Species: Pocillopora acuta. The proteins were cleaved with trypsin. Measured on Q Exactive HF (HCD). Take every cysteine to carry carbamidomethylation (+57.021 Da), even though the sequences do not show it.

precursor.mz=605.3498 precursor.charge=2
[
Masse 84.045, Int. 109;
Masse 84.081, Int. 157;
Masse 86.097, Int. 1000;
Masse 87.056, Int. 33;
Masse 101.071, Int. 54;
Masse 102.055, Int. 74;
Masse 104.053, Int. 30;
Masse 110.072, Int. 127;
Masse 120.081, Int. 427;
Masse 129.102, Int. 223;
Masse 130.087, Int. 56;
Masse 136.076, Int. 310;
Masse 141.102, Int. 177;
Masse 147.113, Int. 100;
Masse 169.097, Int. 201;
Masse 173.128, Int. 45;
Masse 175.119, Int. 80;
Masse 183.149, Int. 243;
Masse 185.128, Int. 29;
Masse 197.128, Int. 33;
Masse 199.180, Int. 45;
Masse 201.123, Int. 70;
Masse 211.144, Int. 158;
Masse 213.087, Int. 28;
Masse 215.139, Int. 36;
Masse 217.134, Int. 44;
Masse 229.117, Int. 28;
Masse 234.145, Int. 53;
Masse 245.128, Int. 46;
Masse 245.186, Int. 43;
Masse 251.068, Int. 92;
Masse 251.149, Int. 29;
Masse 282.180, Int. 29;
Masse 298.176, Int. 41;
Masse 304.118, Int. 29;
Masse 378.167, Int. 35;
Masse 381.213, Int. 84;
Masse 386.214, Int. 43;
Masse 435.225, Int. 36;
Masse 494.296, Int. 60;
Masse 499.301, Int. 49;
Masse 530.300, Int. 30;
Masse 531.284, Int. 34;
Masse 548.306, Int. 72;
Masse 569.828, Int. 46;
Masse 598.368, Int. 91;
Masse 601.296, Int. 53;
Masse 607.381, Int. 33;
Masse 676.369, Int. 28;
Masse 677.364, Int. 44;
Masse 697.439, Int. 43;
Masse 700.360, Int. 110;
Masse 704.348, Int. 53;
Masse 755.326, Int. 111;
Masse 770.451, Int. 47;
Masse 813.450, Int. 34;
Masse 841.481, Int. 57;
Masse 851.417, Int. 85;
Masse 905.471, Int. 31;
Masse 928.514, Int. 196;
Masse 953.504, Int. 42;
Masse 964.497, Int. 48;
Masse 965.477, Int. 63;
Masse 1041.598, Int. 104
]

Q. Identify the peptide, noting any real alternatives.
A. {"APLSAYLLFSK": 0.99}

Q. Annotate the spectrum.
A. immonium K-NH3 at 84.081, immonium L/I at 86.097, immonium F at 120.081, y1-H2O at 129.102, y1-NH3 at 130.087, immonium Y at 136.076, a2 at 141.102, y1 at 147.113, b2 at 169.097, internal-LS-CO at 173.128, internal-PL-CO at 183.149, internal-LS at 201.123, internal-PL at 211.144, y2 at 234.145, b3 at 282.180, internal-PLS at 298.176, y3 at 381.213, internal-LSAY at 435.225, y4 at 494.296, y10^2 at 569.828, y5 at 607.381, y6 at 770.451, y7 at 841.481, y8 at 928.514, y9 at 1041.598

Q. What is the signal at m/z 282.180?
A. Assignment for m/z 282.180: b3, i.e. the first 3 residues (APL), charge 1+.

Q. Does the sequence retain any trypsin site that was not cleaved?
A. No.

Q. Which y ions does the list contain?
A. y1, y2, y3, y4, y5, y6, y7, y8, y9 and y10.

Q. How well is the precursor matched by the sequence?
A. We calculate m/z 605.3475, so the error is +3.7 ppm.